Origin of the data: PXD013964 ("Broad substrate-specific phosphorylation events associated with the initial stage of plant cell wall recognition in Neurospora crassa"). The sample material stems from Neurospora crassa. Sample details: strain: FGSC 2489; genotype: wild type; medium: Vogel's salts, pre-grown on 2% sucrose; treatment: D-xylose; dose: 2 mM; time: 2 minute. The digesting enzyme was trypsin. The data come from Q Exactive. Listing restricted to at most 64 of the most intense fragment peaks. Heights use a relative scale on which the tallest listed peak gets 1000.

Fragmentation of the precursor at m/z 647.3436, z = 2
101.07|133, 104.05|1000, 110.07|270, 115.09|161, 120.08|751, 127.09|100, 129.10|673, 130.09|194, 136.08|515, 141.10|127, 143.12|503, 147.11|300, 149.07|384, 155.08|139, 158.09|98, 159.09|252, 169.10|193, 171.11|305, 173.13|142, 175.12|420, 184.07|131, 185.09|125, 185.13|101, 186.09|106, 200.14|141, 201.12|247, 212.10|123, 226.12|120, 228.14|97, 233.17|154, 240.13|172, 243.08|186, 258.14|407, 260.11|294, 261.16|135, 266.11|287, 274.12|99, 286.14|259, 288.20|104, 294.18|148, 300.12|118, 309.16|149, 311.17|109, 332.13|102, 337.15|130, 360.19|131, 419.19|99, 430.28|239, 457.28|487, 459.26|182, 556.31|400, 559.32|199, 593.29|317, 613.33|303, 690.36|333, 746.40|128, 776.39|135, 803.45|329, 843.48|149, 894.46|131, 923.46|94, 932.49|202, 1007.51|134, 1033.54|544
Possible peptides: {"SGILFYGPPGTGK": "99%"}
Chemical formula: C61H92N14O17; Intensity explained: 29%; Organism: Neurospora crassa; Precursor neutral mass: 1292.673 Da; Order not shown by the fragments: S1-I3, G10-G12
Peak identities:
- 147.11: y1 +K
- 459.26: y5
- 556.31: y6 +P
- 613.33: y7 +G
- 776.39: y8 +Y
- 923.46: y9 +F
- 258.14: b3 +SGI
- 932.49: b9
- 129.10: y1-H2O
- 130.09: y1-NH3
- 240.13: b3-H2O
- 309.16: int GPPG
- 120.08: immonium F
- 136.08: immonium Y